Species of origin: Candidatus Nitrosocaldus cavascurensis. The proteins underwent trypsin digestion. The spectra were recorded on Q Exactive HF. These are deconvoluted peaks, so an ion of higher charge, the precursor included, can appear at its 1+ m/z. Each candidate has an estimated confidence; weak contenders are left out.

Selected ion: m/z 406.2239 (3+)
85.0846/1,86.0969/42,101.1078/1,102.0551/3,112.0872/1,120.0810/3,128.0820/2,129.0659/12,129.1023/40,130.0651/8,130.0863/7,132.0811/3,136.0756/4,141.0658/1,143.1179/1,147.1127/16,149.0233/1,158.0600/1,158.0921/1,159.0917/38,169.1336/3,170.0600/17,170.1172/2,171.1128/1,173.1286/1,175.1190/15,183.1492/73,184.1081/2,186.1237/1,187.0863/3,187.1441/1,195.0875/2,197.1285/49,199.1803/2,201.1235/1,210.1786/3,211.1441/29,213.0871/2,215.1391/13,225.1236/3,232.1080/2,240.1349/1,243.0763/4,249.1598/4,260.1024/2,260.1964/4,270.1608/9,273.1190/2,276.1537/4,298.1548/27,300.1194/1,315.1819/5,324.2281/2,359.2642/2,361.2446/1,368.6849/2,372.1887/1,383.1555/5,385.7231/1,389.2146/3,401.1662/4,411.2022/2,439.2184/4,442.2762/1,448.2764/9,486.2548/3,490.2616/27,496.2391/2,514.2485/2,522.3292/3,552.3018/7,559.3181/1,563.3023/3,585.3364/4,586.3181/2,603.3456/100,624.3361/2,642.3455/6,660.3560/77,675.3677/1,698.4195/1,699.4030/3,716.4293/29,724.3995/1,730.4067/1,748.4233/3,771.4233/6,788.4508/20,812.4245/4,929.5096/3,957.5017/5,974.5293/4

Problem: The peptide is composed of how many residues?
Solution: 10 amino acid residues.

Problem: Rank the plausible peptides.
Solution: EIWKPDSTIK
How sure: secure

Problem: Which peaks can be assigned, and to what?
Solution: 660.3560 (y(6)), 86.0969 (immonium L/I), 129.1023 (y(1)-18), 159.0917 (immonium W), 788.4508 (y(7)), 147.1127 (y(1)), 215.1391 (a(2)), 448.2764 (y(4)), 130.0863 (y(1)-17), 642.3455 (y(6)-18), 771.4233 (y(7)-17), 974.5293 (y(8)), 401.1662 (internal-PDST), 260.1964 (y(2)), 563.3023 (y(5)), 225.1236 (b(2)-18), 102.0551 (a(1)), 514.2485 (internal-PDSTI), 411.2022 (b(3)-18), 361.2446 (y(3)), 300.1194 (internal-PDS), 385.7231 (y(7)-18^2), 101.1078 (immonium K)

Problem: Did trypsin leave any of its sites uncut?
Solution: None present.